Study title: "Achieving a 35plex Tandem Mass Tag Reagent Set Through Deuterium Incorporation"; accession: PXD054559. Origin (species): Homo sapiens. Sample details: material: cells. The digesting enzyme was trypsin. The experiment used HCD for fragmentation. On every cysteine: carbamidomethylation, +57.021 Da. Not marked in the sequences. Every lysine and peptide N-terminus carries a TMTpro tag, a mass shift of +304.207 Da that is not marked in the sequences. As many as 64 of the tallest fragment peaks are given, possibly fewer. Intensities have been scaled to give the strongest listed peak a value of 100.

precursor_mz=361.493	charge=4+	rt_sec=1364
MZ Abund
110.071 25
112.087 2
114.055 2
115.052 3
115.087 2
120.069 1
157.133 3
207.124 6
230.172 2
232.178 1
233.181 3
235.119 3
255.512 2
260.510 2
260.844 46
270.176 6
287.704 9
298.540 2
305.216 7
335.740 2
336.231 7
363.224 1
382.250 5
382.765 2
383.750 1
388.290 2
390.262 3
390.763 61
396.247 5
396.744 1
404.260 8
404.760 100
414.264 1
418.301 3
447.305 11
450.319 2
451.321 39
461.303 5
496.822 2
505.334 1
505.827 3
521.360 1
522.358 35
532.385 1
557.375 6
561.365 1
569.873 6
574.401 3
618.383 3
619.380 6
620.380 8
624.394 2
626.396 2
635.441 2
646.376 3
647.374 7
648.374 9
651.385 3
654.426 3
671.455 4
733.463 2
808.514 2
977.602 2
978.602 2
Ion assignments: 110.071 imm(H) | 112.087 imm(R-17) | 207.124 internal PH-28 | 235.119 internal PH | 270.176 b(4)^3+ | 287.704 b(2)^2+ | 305.216 cleaved tag | 336.231 b(3)^2+ | 396.247 b(4)-17^2+ | 404.760 b(4)^2+ | 418.301 b(1) | 451.321 y(1) | 461.303 b(5)^2+ | 496.822 b(6)^2+ | 505.334 y(2)-17 | 522.358 y(2) | 557.375 b(2)-17 | 574.401 b(2) | 635.441 y(3) | 654.426 b(3)-17 | 671.455 b(3) | 808.514 b(4)
Assignment: LRPHLAK
Conf.: firm, 99%
Molecular formula: C54[13C]14H117N15[15N]4O14
Matched intensity: 54%
Bond coverage: 6 of 6
From protein: 28S rRNA (cytosine-C(5))-methyltransferase (NSUN5, Q96P11)
Position in protein: 66-72
Species: Homo sapiens
Order not fixed by the main ion series: none